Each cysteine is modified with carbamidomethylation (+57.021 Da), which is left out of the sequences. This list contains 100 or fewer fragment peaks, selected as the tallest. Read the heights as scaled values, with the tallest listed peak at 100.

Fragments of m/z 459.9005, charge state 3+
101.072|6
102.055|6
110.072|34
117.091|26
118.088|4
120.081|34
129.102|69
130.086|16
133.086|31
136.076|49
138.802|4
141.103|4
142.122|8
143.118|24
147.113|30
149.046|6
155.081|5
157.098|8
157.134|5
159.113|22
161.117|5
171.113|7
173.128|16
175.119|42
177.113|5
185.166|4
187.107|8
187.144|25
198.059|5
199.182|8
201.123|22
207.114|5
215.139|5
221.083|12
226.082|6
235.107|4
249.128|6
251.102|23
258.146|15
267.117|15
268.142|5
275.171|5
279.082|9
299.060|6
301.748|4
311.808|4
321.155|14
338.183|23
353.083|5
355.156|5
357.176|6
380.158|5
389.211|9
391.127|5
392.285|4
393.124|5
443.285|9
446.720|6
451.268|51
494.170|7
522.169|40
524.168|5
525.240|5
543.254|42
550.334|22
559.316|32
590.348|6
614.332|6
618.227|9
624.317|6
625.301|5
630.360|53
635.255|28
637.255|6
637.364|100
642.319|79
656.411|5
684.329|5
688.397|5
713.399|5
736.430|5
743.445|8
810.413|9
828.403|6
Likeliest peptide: M[Oxidation]MNEIIAVANQK (50%) / MM[Oxidation]NEIIAVANQK (50%)
Neutral mass: 1376.680 Da
Annotation, taking the likeliest candidate: y1 147.113; y2 275.171; y3 389.211; y5 559.316; y6 630.360; y7 743.445; b2 279.082; b3 393.124; b4 522.169; b5 635.255; y1-H2O 129.102; y1-NH3 130.086; y2-NH3 258.146; b5-NH3 618.227; a4 494.170; immonium Q 101.072; immonium E 102.055
Likely co-fragmented peptide: QREEVVSVLYR [z=3] - y1 175.119; y2 338.183; y3 451.268; b4 543.254; y4 550.334; y5 637.364; b5 642.319; y6 736.430

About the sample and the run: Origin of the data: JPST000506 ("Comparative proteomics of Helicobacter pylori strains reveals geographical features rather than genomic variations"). Protein cleavage by trypsin.